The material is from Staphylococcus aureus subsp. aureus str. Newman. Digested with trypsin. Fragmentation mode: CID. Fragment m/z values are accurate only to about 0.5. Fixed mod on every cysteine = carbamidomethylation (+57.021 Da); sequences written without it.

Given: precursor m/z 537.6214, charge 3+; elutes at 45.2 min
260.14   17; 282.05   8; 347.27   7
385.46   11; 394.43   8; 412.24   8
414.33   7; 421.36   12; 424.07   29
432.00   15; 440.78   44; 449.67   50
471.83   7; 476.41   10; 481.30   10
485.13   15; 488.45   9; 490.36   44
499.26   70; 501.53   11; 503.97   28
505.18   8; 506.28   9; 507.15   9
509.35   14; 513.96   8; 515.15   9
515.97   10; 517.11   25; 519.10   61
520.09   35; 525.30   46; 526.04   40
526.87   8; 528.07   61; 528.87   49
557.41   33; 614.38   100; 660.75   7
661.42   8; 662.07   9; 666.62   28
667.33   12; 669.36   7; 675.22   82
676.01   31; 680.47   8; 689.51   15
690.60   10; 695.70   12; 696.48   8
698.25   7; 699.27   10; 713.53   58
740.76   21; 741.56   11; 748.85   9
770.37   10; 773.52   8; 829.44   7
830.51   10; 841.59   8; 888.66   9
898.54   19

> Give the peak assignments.
y3 +ISK = 347.27, y5 +PI = 557.41, y6 +G = 614.38, y7 +V = 713.53, y8 +Q = 841.59, y8++ = 421.36, y9++ +T = 471.83, y14++ = 748.85, b6 = 669.36, b7 +T = 770.37, b8 +Q = 898.54, b8++ = 449.67, b9++ +V = 499.26, b10++ +G = 528.07, b13++ +PII = 689.51, y8-H2O++ = 412.24, b13-H2O++ = 680.47

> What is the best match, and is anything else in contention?
NPREDGTQVGPIISK
How sure: confident
Next best: none

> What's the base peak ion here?
Assignment for m/z 614.38: y6, i.e. the last 6 residues (GPIISK), charge 1+.